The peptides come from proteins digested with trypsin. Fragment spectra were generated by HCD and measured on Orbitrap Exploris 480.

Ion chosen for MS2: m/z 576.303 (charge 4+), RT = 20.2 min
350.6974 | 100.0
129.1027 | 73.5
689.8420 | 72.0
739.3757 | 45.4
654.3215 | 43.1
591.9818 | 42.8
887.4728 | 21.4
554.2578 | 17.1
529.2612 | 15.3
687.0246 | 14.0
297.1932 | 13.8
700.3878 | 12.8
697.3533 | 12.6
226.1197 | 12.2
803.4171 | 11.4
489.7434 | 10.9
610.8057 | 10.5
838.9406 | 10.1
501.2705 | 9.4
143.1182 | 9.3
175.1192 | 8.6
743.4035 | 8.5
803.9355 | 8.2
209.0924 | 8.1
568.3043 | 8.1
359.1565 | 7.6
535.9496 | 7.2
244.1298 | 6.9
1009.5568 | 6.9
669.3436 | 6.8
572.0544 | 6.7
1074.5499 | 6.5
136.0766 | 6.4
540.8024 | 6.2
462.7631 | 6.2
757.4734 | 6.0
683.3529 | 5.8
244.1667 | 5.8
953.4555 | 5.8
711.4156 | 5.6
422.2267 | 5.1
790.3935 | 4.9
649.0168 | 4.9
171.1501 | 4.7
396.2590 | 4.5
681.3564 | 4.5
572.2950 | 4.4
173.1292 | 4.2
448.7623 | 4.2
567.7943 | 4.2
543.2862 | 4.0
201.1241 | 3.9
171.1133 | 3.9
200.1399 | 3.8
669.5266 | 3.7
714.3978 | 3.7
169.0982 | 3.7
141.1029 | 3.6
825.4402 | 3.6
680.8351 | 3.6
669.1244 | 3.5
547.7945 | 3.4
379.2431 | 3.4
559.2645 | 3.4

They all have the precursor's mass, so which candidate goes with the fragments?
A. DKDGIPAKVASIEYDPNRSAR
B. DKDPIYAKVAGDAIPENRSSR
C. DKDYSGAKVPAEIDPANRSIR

Final answer: A, DKDGIPAKVASIEYDPNRSAR. How many b and y ions match? 21 for A, 5 for B and 4 for C.

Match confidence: confident
Ion assignments: 175.1192 y1, 700.3878 y6, 350.6974 y6^2, 489.7434 y8^2, 554.2578 y9^2, 610.8057 y10^2, 654.3215 y11^2, 689.8420 y12^2, 739.3757 y13^2, 803.4171 y14^2, 535.9496 y14^3, 838.9406 y15^2, 887.4728 y16^2, 591.9818 y16^3, 687.0246 y19^3, 244.1298 b2, 359.1565 b3, 529.2612 b5, 697.3533 b7, 825.4402 b8, 462.7631 b9^2, 683.3529 y6-NH3, 680.8351 y12-H2O^2, 226.1197 b2-H2O, 501.2705 a5, 141.1029 PA-CO internal, 143.1182 GI-CO internal, 169.0982 PA internal, 171.1133 GI internal, 173.1292 SI-CO internal, 200.1399 AK internal, 201.1241 SI internal, 297.1932 PAK internal, 396.2590 PAKV internal, 136.0766 imm Y